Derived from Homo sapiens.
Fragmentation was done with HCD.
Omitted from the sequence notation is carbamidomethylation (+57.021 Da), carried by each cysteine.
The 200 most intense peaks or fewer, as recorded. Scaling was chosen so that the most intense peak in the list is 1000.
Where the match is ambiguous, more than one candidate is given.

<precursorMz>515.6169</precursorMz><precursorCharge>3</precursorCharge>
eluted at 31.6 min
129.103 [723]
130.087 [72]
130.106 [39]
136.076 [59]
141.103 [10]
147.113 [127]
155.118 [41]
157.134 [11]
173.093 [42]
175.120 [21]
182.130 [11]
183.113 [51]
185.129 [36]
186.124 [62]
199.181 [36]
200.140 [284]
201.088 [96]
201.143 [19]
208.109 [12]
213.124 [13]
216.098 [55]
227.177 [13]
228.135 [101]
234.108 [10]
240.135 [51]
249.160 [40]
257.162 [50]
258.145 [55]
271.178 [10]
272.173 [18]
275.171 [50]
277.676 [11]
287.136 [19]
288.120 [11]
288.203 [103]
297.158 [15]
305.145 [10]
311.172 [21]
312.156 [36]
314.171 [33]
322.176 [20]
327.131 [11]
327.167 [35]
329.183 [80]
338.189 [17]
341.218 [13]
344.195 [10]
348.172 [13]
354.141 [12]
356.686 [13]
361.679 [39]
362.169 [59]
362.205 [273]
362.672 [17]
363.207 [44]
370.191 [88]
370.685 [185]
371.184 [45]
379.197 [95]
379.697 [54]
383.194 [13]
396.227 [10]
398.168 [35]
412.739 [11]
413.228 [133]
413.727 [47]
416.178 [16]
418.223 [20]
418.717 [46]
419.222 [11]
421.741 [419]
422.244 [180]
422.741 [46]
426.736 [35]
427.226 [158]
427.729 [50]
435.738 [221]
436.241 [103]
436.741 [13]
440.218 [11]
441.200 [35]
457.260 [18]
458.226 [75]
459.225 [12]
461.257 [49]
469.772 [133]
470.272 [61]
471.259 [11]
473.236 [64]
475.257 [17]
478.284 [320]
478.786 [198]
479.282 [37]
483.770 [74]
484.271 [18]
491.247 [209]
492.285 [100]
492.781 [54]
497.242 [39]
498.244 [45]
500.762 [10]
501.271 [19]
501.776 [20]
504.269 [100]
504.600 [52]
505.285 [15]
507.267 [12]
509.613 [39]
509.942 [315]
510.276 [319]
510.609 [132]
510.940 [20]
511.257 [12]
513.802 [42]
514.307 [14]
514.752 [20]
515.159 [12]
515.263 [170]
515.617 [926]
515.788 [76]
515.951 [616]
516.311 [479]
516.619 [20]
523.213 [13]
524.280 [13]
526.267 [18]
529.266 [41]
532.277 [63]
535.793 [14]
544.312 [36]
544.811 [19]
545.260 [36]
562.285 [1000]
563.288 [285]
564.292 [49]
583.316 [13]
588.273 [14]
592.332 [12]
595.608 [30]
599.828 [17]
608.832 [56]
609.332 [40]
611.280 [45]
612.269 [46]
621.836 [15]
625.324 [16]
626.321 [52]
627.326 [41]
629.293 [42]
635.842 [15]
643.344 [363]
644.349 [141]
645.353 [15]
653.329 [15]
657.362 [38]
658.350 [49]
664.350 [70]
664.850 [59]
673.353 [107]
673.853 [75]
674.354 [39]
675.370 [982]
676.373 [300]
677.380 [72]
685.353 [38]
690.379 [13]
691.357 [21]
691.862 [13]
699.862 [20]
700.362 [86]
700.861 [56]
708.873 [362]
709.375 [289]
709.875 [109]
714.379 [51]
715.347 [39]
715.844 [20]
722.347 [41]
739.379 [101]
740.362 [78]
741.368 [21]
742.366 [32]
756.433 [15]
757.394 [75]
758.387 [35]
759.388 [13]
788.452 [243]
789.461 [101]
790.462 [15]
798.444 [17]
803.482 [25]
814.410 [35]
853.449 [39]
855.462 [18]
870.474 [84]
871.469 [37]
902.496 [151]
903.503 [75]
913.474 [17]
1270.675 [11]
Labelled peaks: 129.103 [y1-H2O], 130.087 [y1-NH3], 130.106 [y1-H2O iso1], 147.113 [y1], 157.134 [internal-LA-CO], 173.093 [y3-NH3^2+], 182.130 [b2-H2O], 183.113 [b2-NH3], 185.129 [internal-LA], 186.124 [internal-GK], 199.181 [internal-IL-CO], 200.140 [b2], 201.088 [internal-AE], 201.143 [b2 iso1], 216.098 [internal-SQ], 227.177 [internal-IL], 228.135 [internal-NI], 257.162 [y2-H2O], 258.145 [y2-NH3], 275.171 [y2], 288.120 [internal-AES], 311.172 [b3-H2O], 312.156 [b3-NH3], 314.171 [internal-LAE], 322.176 [b6^2+], 329.183 [b3], 338.189 [y6^2+], 341.218 [internal-NIL], 344.195 [y3-H2O], 362.205 [y3], 363.207 [y3 iso1], 370.191 [b7-H2O^2+], 370.685 [b7-NH3^2+], 371.184 [b7-NH3^2+ iso1], 379.197 [b7^2+], 379.697 [b7^2+ iso1], 416.178 [internal-AESQ], 426.736 [b8-H2O^2+], 427.226 [b8-NH3^2+], 427.729 [b8-NH3^2+ iso1], 435.738 [b8^2+], 436.241 [b8^2+ iso1], 436.741 [b8^2+ iso2], 440.218 [b4-H2O], 441.200 [b4-NH3], 458.226 [b4], 459.225 [b4 iso1], 473.236 [y4-H2O], 483.770 [b9-NH3^2+], 484.271 [b9-NH3^2+ iso1], 491.247 [y4], 492.285 [b9^2+], 497.242 [b5-H2O], 509.613 [prec-H2O^3+], 509.942 [prec-NH3^3+], 510.276 [prec-NH3^3+ iso1], 510.609 [prec-NH3^3+ iso2], 510.940 [prec-NH3^3+ iso3], 515.617 [prec^3+], 515.951 [prec^3+ iso1], 535.793 [y10-NH3^2+], 544.312 [y10^2+], 544.811 [y10^2+ iso1], 545.260 [y5-NH3], 562.285 [y5], 563.288 [y5 iso1], 564.292 [y5 iso2], 583.316 [b11-H2O^2+], 599.828 [y11-H2O^2+], 608.832 [y11^2+], 609.332 [y11^2+ iso1], 626.321 [b6-NH3], 627.326 [b6-NH3 iso1], 635.842 [b12^2+], 643.344 [b6], 644.349 [b6 iso1], 645.353 [b6 iso2], 657.362 [y6-H2O], 664.350 [y12-H2O^2+], 664.850 [y12-H2O^2+ iso1], 673.353 [y12^2+], 673.853 [y12^2+ iso1], 674.354 [y12^2+ iso2], 675.370 [y6], 676.373 [y6 iso1], 677.380 [y6 iso2], 691.357 [b13-NH3^2+], 691.862 [b13-NH3^2+ iso1], 699.862 [b13^2+], 700.362 [y13-NH3^2+], 700.861 [y13-NH3^2+ iso1], 708.873 [y13^2+], 709.375 [y13^2+ iso1], 709.875 [y13^2+ iso2], 739.379 [b7-H2O], 740.362 [b7-NH3], 741.368 [b7-NH3 iso1], 757.394 [b7], 788.452 [y7], 789.461 [y7 iso1], 790.462 [y7 iso2], 853.449 [b8-NH3], 870.474 [b8], 871.469 [b8 iso1], 902.496 [y8], 903.503 [y8 iso1], 1270.675 [b12]
Proposed peptide: KAEEGKNILAESQK
Confidence: 99%
Modifications: none
Formula: C65H113N19O24
Monoisotopic mass: 1543.8206 Da
Intensity explained: 74%
Species: Homo sapiens